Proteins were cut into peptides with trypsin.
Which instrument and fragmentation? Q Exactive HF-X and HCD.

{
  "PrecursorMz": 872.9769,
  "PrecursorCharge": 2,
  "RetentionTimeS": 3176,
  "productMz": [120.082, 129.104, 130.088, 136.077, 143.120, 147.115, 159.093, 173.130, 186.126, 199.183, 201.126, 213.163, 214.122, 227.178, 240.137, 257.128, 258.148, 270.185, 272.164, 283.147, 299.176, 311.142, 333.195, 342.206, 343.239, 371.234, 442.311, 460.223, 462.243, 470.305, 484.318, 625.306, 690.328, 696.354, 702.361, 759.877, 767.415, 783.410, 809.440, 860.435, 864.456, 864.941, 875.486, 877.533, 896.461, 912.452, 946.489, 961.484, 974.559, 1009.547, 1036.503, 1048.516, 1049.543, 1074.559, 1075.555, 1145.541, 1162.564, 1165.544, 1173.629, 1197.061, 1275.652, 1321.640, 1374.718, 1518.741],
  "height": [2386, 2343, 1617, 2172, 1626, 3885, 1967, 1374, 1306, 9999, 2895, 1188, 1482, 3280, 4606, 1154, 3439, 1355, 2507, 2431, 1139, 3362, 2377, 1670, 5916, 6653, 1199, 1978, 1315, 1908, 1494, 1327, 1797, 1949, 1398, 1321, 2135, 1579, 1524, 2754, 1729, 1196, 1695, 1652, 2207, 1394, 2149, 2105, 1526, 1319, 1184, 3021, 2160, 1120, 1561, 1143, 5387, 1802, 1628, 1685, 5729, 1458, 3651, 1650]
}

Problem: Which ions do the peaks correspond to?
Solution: 129.104 -> y1-H2O; 130.088 -> y1-NH3; 147.115 -> y1; 159.093 -> immonium W; 173.130 -> a2; 201.126 -> b2; 213.163 -> internal IV; 240.137 -> b3-H2O; 258.148 -> b3; 270.185 -> internal GIV; 272.164 -> internal TGI; 333.195 -> y2; 343.239 -> a4; 371.234 -> b4; 442.311 -> a5; 470.305 -> b5; 690.328 -> y5; 860.435 -> y7; 864.456 -> parent-NH3++; 961.484 -> y8; 1048.516 -> y9; 1145.541 -> y10-NH3; 1162.564 -> y10; 1275.652 -> y11; 1374.718 -> y12

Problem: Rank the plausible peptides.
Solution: VTGIVLNSTGLNQDWK
Probability: 0.99
Close rivals: none in contention

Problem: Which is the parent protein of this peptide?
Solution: Peptide ABC transporter substrate-binding protein (KIJ07_01280, A0ABS7V131, Leuconostoc gelidum), residues 525 to 540.

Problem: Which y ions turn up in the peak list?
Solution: y1, y2, y5, y7, y8, y9, y10, y11 and y12.